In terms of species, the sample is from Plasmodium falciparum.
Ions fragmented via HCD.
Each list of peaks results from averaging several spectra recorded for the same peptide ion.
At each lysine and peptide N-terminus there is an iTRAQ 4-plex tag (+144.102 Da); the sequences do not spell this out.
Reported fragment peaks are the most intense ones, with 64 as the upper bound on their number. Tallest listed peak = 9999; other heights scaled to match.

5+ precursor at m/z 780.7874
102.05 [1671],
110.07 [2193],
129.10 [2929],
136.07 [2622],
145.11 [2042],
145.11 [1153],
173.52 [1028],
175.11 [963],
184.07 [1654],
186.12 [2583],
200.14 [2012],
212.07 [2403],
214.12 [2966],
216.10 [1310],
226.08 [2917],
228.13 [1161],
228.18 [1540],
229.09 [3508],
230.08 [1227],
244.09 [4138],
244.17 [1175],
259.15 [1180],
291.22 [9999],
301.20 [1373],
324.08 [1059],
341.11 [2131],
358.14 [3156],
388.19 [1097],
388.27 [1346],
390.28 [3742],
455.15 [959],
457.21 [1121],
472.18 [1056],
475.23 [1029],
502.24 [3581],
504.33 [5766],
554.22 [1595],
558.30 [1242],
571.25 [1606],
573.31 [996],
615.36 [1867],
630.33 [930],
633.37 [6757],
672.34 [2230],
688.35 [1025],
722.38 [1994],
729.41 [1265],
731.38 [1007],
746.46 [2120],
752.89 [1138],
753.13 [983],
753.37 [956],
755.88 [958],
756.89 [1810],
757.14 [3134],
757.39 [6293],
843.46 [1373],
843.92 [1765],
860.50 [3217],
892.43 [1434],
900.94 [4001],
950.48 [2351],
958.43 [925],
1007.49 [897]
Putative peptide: NENVNNENVKNENVNNENVNNENVNIENVK
Probability: 0.99
Monoisotopic mass: 3898.9007 Da
Share of listed intensity explained: 62%
Assignments:
immonium E	102.05
cleaved tag	145.11
int. NV-CO	186.12
int. NI-CO	200.14
int. NV	214.12
int. EN-CO	216.10
int. EN-H2O	226.08
int. NI	228.13
int. NN	229.09
int. EN	244.09
b1	259.15
y1	291.22
int. NNE	358.14
b2	388.19
y2	390.28
int. ENVN	457.21
int. NNEN	472.18
b3	502.24
y3	504.33
y4-H2O	615.36
int. KNEN	630.33
y4	633.37
b10++	722.38
y5	746.46
y12-NH3++	756.89
b12++	843.92
y6	860.50
b13-NH3++	892.43
b13++	900.94
b14++	950.48
b7	958.43
b15++	1007.49